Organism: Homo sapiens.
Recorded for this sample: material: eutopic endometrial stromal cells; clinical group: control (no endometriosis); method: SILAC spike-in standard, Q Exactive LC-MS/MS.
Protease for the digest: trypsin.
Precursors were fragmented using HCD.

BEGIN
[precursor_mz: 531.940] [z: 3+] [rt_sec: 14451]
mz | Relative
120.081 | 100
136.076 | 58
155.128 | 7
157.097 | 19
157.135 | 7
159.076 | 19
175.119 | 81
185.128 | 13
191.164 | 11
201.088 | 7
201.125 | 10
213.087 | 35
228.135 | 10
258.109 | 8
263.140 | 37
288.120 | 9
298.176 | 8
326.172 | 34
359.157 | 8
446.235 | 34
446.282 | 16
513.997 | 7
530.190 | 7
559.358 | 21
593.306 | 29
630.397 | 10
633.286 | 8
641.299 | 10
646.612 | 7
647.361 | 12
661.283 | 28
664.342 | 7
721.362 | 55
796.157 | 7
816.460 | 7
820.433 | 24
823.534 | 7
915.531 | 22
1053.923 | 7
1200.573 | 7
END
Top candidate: N[+0.9840]GYPDLIVGAFGVDR, 85%; NGYPDLIVGAFGVDR as its M+1 isotope, 5%
A deamidated peptide is hard to tell from a heavier isotope of the unmodified one.
Chemical formula: C72H108N18O23; Monoisotopic mass: 1592.7835 Da; Explained intensity: 65%; Cleavages seen: 7 of 14; Protein's organism: Homo sapiens; Residues the ladder does not order: N1-L6, G12-D14
Assignments (top candidate): 120.081: immonium F, 136.076: immonium Y, 157.097: int VG, 175.119: y1, 213.087: int PD, 228.135: int VGA, 326.172: int PDL, 446.235: y4, 530.190: b5-H2O, 593.306: y5, 633.286: a6, 661.283: b6, 664.342: y6, 721.362: y7, 820.433: y8